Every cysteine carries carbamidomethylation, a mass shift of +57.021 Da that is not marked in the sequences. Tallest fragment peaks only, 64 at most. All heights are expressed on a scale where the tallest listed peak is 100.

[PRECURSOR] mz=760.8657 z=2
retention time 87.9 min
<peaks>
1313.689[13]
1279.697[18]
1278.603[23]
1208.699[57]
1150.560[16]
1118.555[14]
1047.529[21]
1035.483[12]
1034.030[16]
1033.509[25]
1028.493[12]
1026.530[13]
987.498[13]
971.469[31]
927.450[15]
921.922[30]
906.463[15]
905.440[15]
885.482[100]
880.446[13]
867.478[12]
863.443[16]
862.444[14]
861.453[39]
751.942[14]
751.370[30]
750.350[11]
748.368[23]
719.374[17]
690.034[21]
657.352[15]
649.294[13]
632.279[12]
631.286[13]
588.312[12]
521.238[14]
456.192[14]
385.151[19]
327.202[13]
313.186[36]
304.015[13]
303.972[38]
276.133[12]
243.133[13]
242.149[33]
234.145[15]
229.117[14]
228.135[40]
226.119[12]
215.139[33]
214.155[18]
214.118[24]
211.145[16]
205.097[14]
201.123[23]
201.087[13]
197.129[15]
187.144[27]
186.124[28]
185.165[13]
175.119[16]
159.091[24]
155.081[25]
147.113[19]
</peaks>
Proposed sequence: ELCAWLVQMENK, firm
Molecular formula: C66H105N17O20S2 | Error: +0.3 ppm | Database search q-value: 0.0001
Assigned peaks: 861.453: y7, 215.139: a2, 159.091: imm W, 748.368: y6, 1278.603: y10, 1047.529: y8, 385.151: b3-H2O, 147.113: y1, 1118.555: y9, 521.238: y4, 456.192: b4-H2O, 649.294: y5, 631.286: y5-H2O, 243.133: b2, 632.279: y5-NH3

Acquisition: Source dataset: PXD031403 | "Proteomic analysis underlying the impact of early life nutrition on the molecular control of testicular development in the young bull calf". Species sampled: Bos taurus. Recorded for this sample: material: testes parenchyma. Protease for the digest: trypsin. Instrument: Q Exactive, HCD.